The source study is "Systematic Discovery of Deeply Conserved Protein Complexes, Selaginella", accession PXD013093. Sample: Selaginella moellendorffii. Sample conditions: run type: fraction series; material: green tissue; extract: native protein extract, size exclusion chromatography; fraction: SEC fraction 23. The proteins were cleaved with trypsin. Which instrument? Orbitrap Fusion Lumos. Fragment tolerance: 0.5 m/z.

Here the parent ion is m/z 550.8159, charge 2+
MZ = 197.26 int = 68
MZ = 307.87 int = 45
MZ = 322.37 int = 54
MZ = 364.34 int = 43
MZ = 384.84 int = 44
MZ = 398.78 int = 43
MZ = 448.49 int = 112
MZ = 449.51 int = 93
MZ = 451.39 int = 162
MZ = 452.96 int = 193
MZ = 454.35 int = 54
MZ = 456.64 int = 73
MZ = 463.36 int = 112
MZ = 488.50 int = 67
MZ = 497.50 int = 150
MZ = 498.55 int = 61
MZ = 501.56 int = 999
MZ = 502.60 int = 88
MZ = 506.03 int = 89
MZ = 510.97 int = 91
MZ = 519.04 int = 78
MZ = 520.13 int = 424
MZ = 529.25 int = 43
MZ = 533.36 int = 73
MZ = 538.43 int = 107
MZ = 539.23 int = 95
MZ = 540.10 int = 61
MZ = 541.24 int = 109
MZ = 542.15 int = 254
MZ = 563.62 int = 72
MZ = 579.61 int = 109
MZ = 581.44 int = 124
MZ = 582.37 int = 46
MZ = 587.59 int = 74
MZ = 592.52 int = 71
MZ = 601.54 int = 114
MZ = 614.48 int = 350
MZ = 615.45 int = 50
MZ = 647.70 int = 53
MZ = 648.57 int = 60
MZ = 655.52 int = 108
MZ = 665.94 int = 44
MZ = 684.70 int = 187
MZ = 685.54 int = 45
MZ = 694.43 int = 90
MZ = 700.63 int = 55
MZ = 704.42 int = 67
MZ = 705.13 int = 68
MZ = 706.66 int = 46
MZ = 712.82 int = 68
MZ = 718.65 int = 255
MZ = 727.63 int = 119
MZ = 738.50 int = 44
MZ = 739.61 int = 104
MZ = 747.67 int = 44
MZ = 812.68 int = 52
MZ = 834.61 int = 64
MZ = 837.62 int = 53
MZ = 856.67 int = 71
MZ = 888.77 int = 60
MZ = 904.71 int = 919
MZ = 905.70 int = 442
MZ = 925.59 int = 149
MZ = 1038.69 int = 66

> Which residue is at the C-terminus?
Arginine, symbol R.

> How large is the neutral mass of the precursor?
Neutral mass = 2 × (m/z − 1.00728) = 1099.617 Da.

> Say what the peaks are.
581.44 -> y4, 694.43 -> y5, 904.71 -> y7, 452.96 -> y7²⁺, 501.56 -> y8²⁺, 197.26 -> b2, 706.66 -> b6, 542.15 -> parent-H2O²⁺, 582.37 -> y4 iso1, 905.70 -> y7 iso1

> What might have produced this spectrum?
VPPLLWGYR
P(correct): 95%

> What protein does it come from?
Phospholipase A1 (SELMODRAFT_113737, D8SCT0), residues 312 to 320 (shared; other genes: 1).

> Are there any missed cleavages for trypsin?
Zero.

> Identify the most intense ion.
The peak at m/z 501.56 is y8²⁺: the last 8 residues (PPLLWGYR), charge 2+.

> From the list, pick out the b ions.
b2 and b6.